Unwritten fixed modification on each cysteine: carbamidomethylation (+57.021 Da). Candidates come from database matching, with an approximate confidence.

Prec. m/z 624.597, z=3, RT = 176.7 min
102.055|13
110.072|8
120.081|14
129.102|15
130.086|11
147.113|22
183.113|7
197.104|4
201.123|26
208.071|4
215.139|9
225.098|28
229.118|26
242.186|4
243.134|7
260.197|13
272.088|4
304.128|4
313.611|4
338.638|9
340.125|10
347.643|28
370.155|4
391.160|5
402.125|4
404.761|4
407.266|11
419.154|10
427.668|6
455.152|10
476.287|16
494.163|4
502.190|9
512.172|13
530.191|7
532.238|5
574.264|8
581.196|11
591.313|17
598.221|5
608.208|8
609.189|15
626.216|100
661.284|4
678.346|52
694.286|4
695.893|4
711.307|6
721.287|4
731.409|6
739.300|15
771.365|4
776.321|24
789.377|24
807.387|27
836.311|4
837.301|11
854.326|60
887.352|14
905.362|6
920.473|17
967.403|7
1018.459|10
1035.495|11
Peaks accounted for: 147.113 = y1; 260.197 = y2; 407.266 = y3; 574.264 = y4; 776.321 = y6; 905.362 = y7; 225.098 = b2; 340.125 = b3; 455.152 = b4; 512.172 = b5; 626.216 = b6; 313.611 = b6++; 739.300 = b7; 370.155 = b7++; 854.326 = b8; 427.668 = b8++; 967.403 = b9; 129.102 = y1-H2O; 130.086 = y1-NH3; 242.186 = y2-H2O; 476.287 = y4-H3PO4; 591.313 = y5-H3PO4; 678.346 = y6-H3PO4; 807.387 = y7-H3PO4; 887.352 = y7-H2O; 920.473 = y8-H3PO4; 1035.495 = y9-H3PO4; 494.163 = b5-H2O; 608.208 = b6-H2O; 609.189 = b6-NH3; 721.287 = b7-H2O; 836.311 = b8-H2O; 837.301 = b8-NH3; 419.154 = b8-NH3++; 197.104 = a2; 598.221 = a6; 711.307 = a7; 201.123 = int(ID-CO); 215.139 = int(LE-CO); 229.118 = int(ID); 243.134 = int(LE); 402.125 = int(DDGN); 102.055 = immonium E; 110.072 = immonium H; 120.081 = immonium F
Interpretation: SHDDGNIDLESDS[Phospho]FLK (confidence 0.99)
Modified residues: phosphorylation on S13 | Theoretical neutral mass: 1870.7622 Da | Backbone bonds with an ion: 13 of 15 | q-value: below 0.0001 | Source protein: Protein SON (SON, P18583) | Protein positions: 142-157 | Organism: Homo sapiens | Observed mass: 1870.769 Da | Residues the ladder does not order: S1-H2, S11-D12

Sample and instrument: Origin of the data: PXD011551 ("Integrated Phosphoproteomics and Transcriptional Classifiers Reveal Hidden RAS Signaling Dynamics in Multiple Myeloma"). Taxon: Homo sapiens. Phosphoproteomics of human multiple myeloma cell lines to study RAS-related signaling. Here two lines, MM.1S and AMO-1, are profiled in three biological replicates each, label-free. Conditions of this sample: health: multiple myeloma; strain: MM.1S; extract: phosphopeptide enrichment (Fe3+-IMAC). Digestion was done with trypsin. Recorded with HCD fragmentation (instrument: Q Exactive Plus).